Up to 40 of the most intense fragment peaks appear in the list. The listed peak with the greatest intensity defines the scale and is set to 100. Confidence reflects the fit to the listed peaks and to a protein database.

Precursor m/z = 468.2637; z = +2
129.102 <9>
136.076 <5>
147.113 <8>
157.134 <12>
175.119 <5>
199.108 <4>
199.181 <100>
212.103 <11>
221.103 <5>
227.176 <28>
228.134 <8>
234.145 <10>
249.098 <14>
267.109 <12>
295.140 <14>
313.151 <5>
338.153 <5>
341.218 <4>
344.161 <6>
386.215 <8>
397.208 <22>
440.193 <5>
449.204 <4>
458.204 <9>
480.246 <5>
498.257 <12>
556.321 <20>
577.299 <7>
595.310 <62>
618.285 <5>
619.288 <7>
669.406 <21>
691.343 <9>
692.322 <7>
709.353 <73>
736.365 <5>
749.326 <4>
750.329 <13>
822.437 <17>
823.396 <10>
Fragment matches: y1 +K at 147.113; y2 +S at 234.145; y3 +Y at 397.208; y4 +T at 498.257; y5 +P at 595.310; y6 +N at 709.353; y7 +I at 822.437; b2 +II at 227.176; b3 +N at 341.218; y1-H2O at 129.102; y4-H2O at 480.246; y5-H2O at 577.299; y6-H2O at 691.343; y6-NH3 at 692.322; a2 at 199.181; internal PT at 199.108; internal NP at 212.103; internal IN at 228.134; internal NPT-H2O at 295.140; internal NPT at 313.151; internal PTYS at 449.204; Y immonium at 136.076
Top candidate: IINPTYSK
Est. probability: 0.99
Error: +0.5 ppm | Bonds covered: 7 of 7 | Neutral mass: 934.513 Da | Stretches of unproven order: none

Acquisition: Species in the dataset: Sulfurospirillum multivorans and Sulfurospirillum cavolei NBRC 109482. Digestion of the proteins employed trypsin. Measured on Orbitrap Fusion (HCD).